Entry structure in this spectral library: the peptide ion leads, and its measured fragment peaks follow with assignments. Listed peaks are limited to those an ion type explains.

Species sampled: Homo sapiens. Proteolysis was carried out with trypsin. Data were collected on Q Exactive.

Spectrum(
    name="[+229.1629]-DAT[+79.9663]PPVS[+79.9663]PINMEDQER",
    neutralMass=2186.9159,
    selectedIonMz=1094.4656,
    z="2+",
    mass=np.array([158.092, 175.119, 230.169, 345.196, 388.237, 416.232, 432.218, 499.270, 547.246, 596.325, 1131.508, 1396.646, 1397.656, 1493.703]),
    rel_int=np.array([6, 21, 42, 39, 15, 16, 20, 100, 5, 6, 8, 5, 5, 8]),
    label=["y1-NH3", "y1", "whole tag", "b1", "a2", "b2", "y3", "b3-H3PO4", "y4", "b4-H3PO4", "y9", "y12-H3PO4", "y12-H3PO4 M+1", "y13-H3PO4"]
)
Probability correct: 0.99